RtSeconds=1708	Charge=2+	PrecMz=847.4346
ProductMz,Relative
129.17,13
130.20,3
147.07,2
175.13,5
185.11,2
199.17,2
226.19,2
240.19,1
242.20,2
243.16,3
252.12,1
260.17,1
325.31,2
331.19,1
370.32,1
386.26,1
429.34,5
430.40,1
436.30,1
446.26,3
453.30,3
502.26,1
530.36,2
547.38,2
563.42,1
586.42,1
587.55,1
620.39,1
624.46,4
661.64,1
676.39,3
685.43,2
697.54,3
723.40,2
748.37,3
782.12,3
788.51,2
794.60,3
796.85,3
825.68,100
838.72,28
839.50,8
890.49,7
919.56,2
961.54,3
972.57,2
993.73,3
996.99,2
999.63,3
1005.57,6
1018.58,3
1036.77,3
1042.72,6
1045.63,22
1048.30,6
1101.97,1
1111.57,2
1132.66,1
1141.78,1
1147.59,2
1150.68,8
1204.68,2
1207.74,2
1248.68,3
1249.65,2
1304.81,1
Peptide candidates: {"TPSSFRQPFVTPSSR": "very strong"}
Formula: C75H116N22O23 | Calculated mass: 1692.8584 Da | Error: -2.2 ppm | Explained intensity: 21% | Cleavages seen: 7 of 14 | Protein: Nuclear pore complex protein Nup107 (Nup107, Q8BH74) | Species: Mus musculus | Measured neutral mass: 1692.855 Da | Order taken from the database: S3-R6, P8-V10, P12-S14
Ions assigned:
| m/z | ion |
|---|---|
| 175.13 | y1+ |
| 429.34 | y4-NH3+ |
| 430.40 | y4-NH3+ isotope |
| 446.26 | y4+ |
| 676.39 | b6+ |
| 748.37 | y13++ |
| 796.85 | y14++ |
| 838.72 | prec-H2O++ |
| 890.49 | y8+ |
| 1018.58 | y9+ |
| 1147.59 | b10+ |
| 1248.68 | b11+ |
| 1249.65 | b11+ isotope |

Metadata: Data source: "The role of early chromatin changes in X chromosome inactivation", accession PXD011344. Sample organism: Mus musculus. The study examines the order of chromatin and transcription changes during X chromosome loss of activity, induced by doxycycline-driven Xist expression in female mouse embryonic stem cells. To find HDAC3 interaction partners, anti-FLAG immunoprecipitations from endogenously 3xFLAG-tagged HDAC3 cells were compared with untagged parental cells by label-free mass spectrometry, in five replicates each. Conditions of this sample: strain: TX1072 female embryonic stem cell line or derived clone; material: embryonic stem cell nuclear extract; extract: anti-FLAG immunoprecipitation, on-bead digest. The protein sample was treated with trypsin for digestion. Which instrument and fragmentation? Orbitrap Fusion and HCD. Fragment masses are of low resolution, good to about 0.5 m/z.